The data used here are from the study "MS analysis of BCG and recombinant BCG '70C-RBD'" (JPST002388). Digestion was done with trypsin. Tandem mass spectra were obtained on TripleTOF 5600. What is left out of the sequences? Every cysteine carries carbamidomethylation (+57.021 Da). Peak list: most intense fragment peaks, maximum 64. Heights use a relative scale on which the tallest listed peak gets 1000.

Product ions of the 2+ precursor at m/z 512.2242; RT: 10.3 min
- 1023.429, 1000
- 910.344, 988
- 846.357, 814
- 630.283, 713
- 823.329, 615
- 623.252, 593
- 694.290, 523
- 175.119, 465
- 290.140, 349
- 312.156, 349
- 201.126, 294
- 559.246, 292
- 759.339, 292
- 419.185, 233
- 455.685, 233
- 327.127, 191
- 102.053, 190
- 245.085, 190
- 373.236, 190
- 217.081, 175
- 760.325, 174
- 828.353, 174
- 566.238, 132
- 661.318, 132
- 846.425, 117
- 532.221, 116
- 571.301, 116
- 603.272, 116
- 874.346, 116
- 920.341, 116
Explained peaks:
175.119 → y1+
201.126 → b2+
290.140 → y2+
312.156 → b3-H2O+
419.185 → y3+
455.685 → y8++
559.246 → y5-CH4SO+
566.238 → y4+
623.252 → y5+
630.283 → y6-CH4SO+
694.290 → y6+
823.329 → y7+
910.344 → y8+
What it could be:
1. ISEAGM(ox)EDR (99%)
Theoretical neutral mass: 1022.4339 Da | Precursor error: -0.0 ppm | Explained intensity: 58% | Bonds covered: 8 of 8 | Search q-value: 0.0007